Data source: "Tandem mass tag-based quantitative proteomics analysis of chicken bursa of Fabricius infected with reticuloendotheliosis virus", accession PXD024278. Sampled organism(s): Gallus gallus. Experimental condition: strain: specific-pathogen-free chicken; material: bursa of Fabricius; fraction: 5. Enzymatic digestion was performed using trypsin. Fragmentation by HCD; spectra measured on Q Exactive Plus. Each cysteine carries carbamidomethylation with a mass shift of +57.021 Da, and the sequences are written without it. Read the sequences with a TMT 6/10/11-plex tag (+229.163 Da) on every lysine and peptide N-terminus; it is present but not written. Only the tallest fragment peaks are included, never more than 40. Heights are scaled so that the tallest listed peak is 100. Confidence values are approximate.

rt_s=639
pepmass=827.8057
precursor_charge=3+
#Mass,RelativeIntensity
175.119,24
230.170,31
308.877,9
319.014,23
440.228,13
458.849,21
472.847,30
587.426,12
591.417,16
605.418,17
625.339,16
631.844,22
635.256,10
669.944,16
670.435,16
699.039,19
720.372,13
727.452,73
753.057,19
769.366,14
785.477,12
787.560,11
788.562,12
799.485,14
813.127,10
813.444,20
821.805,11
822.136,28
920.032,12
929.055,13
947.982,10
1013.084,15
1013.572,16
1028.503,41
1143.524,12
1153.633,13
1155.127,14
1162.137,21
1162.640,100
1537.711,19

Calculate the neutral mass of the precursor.
Take the m/z, subtract 1.00728, multiply what remains by 3, and you get 2480.395 Da.

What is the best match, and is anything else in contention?
KKPPAEN(+0.98)GSASTPAPNAR (high, 99%)

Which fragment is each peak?
y1+ at 175.119; y6+ at 625.339; y11+ at 1028.503; y12+ at 1143.524; y16+ at 1537.711; y16++ at 769.366; y17++ at 947.982; b1+ at 587.426; b2++ at 472.847; b5++ at 605.418; b6++ at 669.944; b7++ at 727.452; b9++ at 799.485; b12++ at 929.055; b14++ at 1013.084; y4-NH3+ at 440.228; b12-H2O++ at 920.032; prec-H2O+++ at 821.805; prec-NH3+++ at 822.136; intact tag at 230.170

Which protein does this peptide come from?
Myosin light chain kinase, smooth muscle (Mylk, P11799), residues 1001 to 1018.